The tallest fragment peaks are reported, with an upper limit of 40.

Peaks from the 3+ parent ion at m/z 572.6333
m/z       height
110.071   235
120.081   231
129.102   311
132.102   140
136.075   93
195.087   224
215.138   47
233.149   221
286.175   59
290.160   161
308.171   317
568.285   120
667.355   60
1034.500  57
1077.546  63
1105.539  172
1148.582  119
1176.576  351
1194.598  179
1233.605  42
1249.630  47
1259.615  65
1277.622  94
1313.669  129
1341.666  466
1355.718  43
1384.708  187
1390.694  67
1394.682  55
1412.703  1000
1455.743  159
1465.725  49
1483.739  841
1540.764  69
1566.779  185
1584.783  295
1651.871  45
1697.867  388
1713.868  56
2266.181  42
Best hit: HGLPYVADRQGFAATL (0.98)
Elemental formula: C78H118N22O22
Theoretical neutral mass: 1714.8791 Da
Mass error: -0.6 ppm
Matched intensity: 73%
Backbone bonds with an ion: 9 of 15
Protein's organism: Bos taurus
Observed mass: 1714.878 Da
Order taken from the database: H1-G2, P4-Y5, A7-G11
Fragment ions: 1412.703: b13; 1483.739: b14; 1341.666: b12; 308.171: b3; 1584.783: b15; 110.071: immonium H; 120.081: immonium F; 195.087: b2; 233.149: y2; 1384.708: a13; 1566.779: b15-H2O; 1194.598: b11; 290.160: b3-H2O; 1455.743: a14; 132.102: y1; 1313.669: a12; 568.285: b5; 136.075: immonium Y; 667.355: b6; 286.175: y3-H2O; 1394.682: b13-H2O; 1465.725: b14-H2O; 215.138: y2-H2O

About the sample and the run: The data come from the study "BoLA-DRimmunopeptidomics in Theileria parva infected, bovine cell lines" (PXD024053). The analysed material came from Bos taurus. Peptides analyzed as is, no protease digest.